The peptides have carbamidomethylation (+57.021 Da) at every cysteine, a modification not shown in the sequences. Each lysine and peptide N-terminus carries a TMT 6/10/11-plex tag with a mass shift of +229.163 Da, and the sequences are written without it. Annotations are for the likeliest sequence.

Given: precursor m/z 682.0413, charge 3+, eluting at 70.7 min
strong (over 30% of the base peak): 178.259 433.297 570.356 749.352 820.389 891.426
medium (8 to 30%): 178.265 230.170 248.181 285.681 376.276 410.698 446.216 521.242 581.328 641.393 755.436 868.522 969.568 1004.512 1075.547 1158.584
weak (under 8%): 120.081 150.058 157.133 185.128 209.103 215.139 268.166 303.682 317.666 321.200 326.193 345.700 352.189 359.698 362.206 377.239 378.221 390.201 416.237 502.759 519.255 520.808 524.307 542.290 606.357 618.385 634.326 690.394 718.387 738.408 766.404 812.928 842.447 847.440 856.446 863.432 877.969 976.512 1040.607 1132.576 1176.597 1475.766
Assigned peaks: int. AL-28 (157.133); int. AL (185.128); int. AH (209.103); int. TL (215.139); intact tag (230.170); y3^2 (285.681); y4^2 (321.200); a1 (362.206); y1 (376.276); y5^2 (378.221); b1 (390.201); y2 (433.297); y8^2 (520.808); b2 (521.242); y3 (570.356); b3 (634.326); y4 (641.393); y5-17 (738.408); b4 (749.352); y5 (755.436); b5 (820.389); a6 (863.432); y6 (868.522); b6 (891.426); y7 (969.568); a7 (976.512); b7 (1004.512); y8 (1040.607); b8 (1075.547); b9-18 (1158.584); b9 (1176.597)
ID: CMLDAALATLNAHGK
Assignment confidence: confident, 99%
Lower-ranked matches: n/a
Modifications: only the fixed ones | Molecular formula: C82[13C]8H152N22[15N]2O25S2 | Calculated monoisotopic mass: 2043.1011 Da | Precursor error: +0.5 ppm | Explained intensity: 70% | Bonds covered: 14 of 14 | Measured neutral mass: 2043.102 Da

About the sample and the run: Origin (species): Cricetulus griseus. Sample details: tmt channels: CHO-K1-IgG cells, CHL-YN-IgG cells, lung tissue (triplicates); fraction: 23. The protease here was trypsin. Instrument and fragmentation method: Orbitrap Fusion Lumos, HCD.